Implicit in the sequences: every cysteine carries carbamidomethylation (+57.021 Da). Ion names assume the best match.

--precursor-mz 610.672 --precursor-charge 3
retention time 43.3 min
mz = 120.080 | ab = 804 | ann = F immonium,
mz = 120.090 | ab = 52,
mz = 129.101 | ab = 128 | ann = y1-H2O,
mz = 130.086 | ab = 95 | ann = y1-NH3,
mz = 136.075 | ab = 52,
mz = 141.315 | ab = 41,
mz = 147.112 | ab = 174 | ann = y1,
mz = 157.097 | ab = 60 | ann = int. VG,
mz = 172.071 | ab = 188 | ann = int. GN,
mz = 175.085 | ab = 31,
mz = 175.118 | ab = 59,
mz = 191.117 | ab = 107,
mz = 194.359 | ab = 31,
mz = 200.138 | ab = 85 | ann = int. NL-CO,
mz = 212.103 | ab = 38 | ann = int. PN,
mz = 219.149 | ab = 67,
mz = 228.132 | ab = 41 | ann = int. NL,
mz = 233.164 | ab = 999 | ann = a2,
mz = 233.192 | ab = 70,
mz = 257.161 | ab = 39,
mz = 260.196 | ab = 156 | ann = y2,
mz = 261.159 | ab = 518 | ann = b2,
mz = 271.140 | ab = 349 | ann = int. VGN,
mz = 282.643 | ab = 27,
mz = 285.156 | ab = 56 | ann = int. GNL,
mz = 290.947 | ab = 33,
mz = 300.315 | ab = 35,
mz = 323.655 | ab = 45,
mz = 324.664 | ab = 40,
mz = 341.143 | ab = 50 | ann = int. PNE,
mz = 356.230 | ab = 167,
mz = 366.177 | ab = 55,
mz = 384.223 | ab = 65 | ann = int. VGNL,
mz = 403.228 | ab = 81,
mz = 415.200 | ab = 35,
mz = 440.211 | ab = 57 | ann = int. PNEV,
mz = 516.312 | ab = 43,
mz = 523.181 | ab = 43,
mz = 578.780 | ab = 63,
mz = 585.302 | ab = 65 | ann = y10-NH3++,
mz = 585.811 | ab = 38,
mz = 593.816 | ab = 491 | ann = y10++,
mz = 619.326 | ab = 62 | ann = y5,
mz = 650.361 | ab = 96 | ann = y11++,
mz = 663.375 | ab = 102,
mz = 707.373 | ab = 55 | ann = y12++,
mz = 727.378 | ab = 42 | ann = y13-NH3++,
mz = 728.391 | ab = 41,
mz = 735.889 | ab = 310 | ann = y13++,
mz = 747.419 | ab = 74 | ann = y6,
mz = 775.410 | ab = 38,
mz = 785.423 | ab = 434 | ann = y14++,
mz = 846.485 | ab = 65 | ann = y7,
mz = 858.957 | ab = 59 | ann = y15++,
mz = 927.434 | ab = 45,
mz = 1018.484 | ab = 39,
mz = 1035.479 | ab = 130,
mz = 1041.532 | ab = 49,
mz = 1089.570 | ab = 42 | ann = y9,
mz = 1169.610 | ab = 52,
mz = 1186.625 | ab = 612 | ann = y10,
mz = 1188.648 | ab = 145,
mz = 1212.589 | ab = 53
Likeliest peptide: LFVGNLPNEVKETELK, probability 99%
Modified residues: none
Molecular formula: C83H136N20O26
Explained intensity: 76%
Bonds covered: 12 of 15
Measured neutral mass: 1828.994 Da
Order not fixed by the main ion series: N8-E9, E12-E14

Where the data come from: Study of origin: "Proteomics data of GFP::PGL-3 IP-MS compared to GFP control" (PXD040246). The biological source of the sample is Caenorhabditis elegans. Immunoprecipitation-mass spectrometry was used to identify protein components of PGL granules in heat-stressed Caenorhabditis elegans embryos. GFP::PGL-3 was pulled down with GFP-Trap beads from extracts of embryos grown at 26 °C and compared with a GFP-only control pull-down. Conditions of this sample: material: embryos; treatment: heat stress (26 °C); extract: GFP-Trap immunoprecipitation. Proteins were subjected to digestion with trypsin. Instrument: Orbitrap Exploris 480, HCD.